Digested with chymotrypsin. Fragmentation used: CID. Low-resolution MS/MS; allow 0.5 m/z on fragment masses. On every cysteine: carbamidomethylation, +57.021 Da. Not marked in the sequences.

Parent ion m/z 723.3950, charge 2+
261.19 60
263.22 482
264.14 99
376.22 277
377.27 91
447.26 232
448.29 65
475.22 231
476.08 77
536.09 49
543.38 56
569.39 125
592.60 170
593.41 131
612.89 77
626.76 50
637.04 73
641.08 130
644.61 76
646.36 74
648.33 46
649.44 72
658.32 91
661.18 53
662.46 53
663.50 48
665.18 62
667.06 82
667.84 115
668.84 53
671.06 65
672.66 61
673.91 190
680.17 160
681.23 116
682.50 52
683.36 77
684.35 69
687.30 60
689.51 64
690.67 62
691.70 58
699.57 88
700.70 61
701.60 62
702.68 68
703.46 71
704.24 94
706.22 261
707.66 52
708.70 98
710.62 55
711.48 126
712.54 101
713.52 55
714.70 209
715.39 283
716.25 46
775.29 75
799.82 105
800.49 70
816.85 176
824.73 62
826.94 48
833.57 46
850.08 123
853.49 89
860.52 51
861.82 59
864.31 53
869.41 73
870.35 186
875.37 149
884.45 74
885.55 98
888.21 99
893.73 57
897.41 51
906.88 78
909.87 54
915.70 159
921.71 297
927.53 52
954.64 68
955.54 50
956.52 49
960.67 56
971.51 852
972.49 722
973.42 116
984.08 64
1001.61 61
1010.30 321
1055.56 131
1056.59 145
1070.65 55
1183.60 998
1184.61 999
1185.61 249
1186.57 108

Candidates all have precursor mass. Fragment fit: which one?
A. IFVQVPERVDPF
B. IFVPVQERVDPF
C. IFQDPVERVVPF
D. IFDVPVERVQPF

D, namely IFDVPVERVQPF.

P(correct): 99%
Assigned peaks:
- 263.22: y2
- 646.36: y5
- 775.29: y6
- 971.51: y8
- 1070.65: y9
- 1185.61: y10
- 667.06: y11++
- 261.19: b2
- 376.22: b3
- 475.22: b4
- 800.49: b7
- 956.52: b8
- 1055.56: b9
- 1183.60: b10
- 641.08: b11++
- 447.26: a4
- 377.27: b3 iso1
- 476.08: b4 iso1
- 1186.57: y10 iso1